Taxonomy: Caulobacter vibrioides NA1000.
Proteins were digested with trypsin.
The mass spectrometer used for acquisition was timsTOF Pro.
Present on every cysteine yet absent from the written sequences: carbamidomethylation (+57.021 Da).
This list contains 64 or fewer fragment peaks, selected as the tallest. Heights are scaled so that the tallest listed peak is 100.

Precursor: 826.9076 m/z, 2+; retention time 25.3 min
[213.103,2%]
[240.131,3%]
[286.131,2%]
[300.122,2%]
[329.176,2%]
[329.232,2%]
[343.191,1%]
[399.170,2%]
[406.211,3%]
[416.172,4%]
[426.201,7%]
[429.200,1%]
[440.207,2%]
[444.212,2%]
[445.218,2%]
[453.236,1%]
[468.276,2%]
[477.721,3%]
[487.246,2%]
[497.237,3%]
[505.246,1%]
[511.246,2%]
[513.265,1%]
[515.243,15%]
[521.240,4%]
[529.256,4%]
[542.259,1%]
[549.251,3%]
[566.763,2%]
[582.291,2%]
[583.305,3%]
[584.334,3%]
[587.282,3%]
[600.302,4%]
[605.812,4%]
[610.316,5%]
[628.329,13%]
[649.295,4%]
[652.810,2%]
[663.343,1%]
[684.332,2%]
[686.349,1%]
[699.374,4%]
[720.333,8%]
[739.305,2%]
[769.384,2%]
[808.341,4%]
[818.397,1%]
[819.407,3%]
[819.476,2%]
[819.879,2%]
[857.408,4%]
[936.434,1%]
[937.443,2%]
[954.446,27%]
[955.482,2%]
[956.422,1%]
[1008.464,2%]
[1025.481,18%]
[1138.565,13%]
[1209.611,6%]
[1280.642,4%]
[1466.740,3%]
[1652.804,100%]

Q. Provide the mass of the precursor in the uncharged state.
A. 1651.801 Da, found by subtracting 1.00728 from the m/z and multiplying the difference by 2.

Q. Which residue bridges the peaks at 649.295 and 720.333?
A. Observed difference: 71.038. Matching residue: alanine (A). Residue mass: 71.037.

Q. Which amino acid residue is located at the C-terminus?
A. It is lysine (K).

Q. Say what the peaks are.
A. y4 at 406.211 | y5 at 521.240 | y6 at 649.295 | y7 at 720.333 | y8^2 at 429.200 | y9 at 954.446 | y9^2 at 477.721 | y10 at 1025.481 | y11 at 1138.565 | y12 at 1209.611 | y13 at 1280.642 | y14^2 at 684.332 | y15 at 1466.740 | y16^2 at 769.384 | b5 at 444.212 | b6 at 515.243 | b7 at 628.329 | b8 at 699.374 | b14^2 at 652.810 | y9-H2O at 936.434 | y10-NH3 at 1008.464 | b5-H2O at 426.201 | b6-H2O at 497.237 | b7-H2O at 610.316 | precursor-NH3^2 at 818.397 | precursor at 1652.804

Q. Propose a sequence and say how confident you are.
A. DAVSAALAPHAQDGMAK [99%]

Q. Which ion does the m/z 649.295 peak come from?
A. The ion y6 accounts for m/z 649.295: the last 6 residues (QDGMAK), charge 1+.